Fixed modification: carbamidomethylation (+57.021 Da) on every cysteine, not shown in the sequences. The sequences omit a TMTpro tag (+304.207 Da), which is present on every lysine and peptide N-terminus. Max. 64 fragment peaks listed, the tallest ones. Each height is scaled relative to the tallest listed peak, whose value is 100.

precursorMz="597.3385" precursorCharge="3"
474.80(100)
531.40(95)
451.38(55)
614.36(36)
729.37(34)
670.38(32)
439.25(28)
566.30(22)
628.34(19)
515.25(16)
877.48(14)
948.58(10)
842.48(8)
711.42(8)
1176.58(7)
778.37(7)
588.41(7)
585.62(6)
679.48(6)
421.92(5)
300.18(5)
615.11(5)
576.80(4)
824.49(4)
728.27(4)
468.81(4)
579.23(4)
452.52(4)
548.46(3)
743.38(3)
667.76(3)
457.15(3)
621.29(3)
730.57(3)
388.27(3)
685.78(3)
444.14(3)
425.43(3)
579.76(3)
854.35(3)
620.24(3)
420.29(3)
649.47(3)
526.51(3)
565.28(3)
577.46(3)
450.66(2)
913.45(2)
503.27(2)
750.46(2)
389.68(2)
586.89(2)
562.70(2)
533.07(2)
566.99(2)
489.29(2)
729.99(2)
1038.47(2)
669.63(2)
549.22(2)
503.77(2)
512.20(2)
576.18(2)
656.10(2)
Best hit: AICEVALDYK, secure, 99%
Mass error: -0.2 ppm; Intensity explained: 70%; Bonds covered: 8 of 9; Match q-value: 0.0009; From protein: Spectrin beta chain, non-erythrocytic 1 (Sptbn1, Q62261); Species: Mus musculus; Cleavage: one end was not made by the enzyme; Residues whose order the peaks leave open: A1-I2
Ion assignments: 451.38 -> y1 | 614.36 -> y2 | 729.37 -> y3 | 842.48 -> y4 | 913.45 -> y5 | 489.29 -> b2 | 649.47 -> b3 | 778.37 -> b4 | 877.48 -> b5 | 439.25 -> b5(2+) | 948.58 -> b6 | 474.80 -> b6(2+) | 531.40 -> b7(2+) | 1176.58 -> b8 | 670.38 -> b9(2+) | 711.42 -> y3-H2O | 824.49 -> y4-H2O | 452.52 -> y1 M+1

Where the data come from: The biological material was derived from Mus musculus. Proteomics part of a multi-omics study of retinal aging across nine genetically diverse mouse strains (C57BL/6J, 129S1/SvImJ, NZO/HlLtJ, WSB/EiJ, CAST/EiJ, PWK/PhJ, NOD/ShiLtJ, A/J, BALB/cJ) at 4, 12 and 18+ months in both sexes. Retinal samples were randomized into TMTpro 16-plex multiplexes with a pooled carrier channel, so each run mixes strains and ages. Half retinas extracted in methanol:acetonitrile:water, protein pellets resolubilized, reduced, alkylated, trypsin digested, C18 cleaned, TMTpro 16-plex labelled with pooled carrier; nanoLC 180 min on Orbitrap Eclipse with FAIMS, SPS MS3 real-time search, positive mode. The enzyme used for digestion was trypsin. The mass spectrometer used was Orbitrap Eclipse, with CID as the fragmentation method. Fragment masses are of low resolution, good to about 0.5 m/z.